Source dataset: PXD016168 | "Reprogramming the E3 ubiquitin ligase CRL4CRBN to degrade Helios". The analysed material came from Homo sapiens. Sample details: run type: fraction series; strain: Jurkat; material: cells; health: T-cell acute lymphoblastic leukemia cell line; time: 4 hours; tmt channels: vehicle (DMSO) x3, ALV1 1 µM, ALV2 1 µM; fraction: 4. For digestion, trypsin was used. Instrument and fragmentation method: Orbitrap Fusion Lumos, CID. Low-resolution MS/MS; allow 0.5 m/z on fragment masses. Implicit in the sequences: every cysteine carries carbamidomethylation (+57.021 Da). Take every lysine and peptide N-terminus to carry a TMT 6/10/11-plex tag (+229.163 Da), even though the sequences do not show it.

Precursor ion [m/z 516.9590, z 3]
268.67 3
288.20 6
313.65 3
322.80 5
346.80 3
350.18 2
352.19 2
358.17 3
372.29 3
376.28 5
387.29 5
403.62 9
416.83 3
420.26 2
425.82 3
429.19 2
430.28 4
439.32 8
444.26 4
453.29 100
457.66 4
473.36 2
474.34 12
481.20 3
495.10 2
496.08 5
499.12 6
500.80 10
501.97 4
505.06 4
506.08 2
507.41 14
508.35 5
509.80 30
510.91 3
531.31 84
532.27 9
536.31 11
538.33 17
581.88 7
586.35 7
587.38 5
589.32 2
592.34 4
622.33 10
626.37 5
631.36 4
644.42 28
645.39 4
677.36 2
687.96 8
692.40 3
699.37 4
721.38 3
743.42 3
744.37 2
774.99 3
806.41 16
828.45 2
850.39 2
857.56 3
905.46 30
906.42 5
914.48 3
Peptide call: SISCEVLGSVLR
Confidence: near certain, 99%
Modified residues: only the fixed ones; Molecular formula: C63[13C]4H118N17[15N]O21S; Theoretical neutral mass: 1547.8544 Da; Precursor mass error: +0.5 ppm; Explained intensity: 70%; Bond coverage: 8 of 11; Order not shown by the fragments: S1-I2, S3-C4, L11-R12
Annotation: 288.20: y2; 322.80: y6 2+; 372.29: y7 2+; 387.29: y3; 403.62: b5 2+; 430.28: b2; 453.29: b6 2+; 474.34: y4; 500.80: b7-H2O 2+; 509.80: b7 2+; 531.31: y5; 532.27: y5 isotope; 538.33: b8 2+; 622.33: b10-H2O 2+; 631.36: b10 2+; 644.42: y6; 645.39: y6 isotope; 677.36: b4; 743.42: y7; 806.41: b5; 905.46: b6; 906.42: b6 isotope